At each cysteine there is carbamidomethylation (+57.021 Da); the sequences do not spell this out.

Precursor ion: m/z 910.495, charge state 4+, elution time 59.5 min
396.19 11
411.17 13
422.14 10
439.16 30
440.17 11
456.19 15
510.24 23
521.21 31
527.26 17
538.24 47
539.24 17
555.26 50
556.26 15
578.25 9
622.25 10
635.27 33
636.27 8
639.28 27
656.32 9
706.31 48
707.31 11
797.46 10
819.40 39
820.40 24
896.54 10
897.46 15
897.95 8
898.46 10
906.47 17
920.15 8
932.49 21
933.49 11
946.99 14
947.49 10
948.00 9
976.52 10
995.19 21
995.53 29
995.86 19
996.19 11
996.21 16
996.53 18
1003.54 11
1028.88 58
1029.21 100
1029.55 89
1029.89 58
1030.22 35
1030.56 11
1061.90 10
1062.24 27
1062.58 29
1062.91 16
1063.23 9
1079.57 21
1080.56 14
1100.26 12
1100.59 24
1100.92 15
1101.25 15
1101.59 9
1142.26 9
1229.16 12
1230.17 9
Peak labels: 578.25: y4, 635.27: y5, 706.31: y6, 819.40: y7, 932.49: y8, 1079.57: y9, 1229.16: y22^2, 1029.21: y28^3, 456.19: b5, 555.26: b6, 656.32: b7, 439.16: b5-NH3, 538.24: b6-NH3, 639.28: b7-NH3, 527.26: a6, 440.17: b5-NH3 isotope, 539.24: b6-NH3 isotope, 556.26: b6 isotope, 636.27: y5 isotope, 707.31: y6 isotope, 820.40: y7 isotope, 933.49: y8 isotope, 1080.56: y9 isotope
Matches:
1. GGLNNVTGGLWLTDVAHHHLALAVLFILAGHMYK, probability 90%
Mods: none
Molecular formula: C169H260N46O42S
Share of listed intensity explained: 43%
Cleavages seen: 10 of 33
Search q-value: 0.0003

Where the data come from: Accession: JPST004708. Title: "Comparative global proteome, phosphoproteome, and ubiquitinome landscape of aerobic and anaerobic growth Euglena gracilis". Sampled organism(s): Euglena gracilis. Euglena gracilis cells were grown aerobically in nitrogen-free medium and then shifted to sealed, dark, non-shaken anaerobic incubation for 2 days, to study metabolic adaptation to anoxia. Global proteome, phosphoproteome and ubiquitome were profiled with three biological replicates per condition; these runs are the ubiquitinome (K-GG enriched) set. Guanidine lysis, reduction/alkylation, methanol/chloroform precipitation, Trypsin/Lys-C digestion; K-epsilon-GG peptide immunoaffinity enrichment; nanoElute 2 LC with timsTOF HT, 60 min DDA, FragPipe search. Enzyme used for proteolysis: trypsin. Expect fragment mass errors of up to 0.5 m/z.